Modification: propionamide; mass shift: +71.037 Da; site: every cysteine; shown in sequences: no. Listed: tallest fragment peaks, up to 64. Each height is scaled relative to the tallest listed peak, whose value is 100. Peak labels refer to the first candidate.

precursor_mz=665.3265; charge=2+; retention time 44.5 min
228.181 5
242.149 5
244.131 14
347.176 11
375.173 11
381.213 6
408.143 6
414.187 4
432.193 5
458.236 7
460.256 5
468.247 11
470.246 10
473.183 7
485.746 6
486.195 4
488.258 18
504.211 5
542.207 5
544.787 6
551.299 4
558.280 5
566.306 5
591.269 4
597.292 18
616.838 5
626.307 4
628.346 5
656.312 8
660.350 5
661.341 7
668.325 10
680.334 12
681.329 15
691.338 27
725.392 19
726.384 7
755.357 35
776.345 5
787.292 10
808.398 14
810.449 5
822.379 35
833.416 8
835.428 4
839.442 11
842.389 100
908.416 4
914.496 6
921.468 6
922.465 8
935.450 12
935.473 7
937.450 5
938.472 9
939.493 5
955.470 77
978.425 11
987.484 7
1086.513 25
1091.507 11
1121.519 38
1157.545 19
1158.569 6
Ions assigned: 381.213 -> y3, 468.247 -> y4, 597.292 -> y5, 668.325 -> y6, 755.357 -> y7, 842.389 -> y8, 955.470 -> y9, 1086.513 -> y10, 1157.545 -> y11, 244.131 -> b3, 375.173 -> b4, 488.258 -> b5, 937.450 -> y9-H2O, 470.246 -> b5-H2O, 347.176 -> a4, 460.256 -> a5, 656.312 -> prec-H2O²⁺
Proposed sequence: TAAMLSSAESFSK
Match confidence: confident, 99%
Next best: none in contention
Molecular formula: C56H92N14O21S
Matched intensity: 48%
Bond coverage: 9 of 12
Protein's organism: Homo sapiens

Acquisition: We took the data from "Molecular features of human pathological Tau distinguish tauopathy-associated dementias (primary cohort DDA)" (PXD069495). The sample under study is from Homo sapiens. The sample: material: cerebral cortex; clinical group: chronic traumatic encephalopathy; extract: sarkosyl-insoluble fraction. Enzyme: trypsin. The peptides were measured on timsTOF Pro.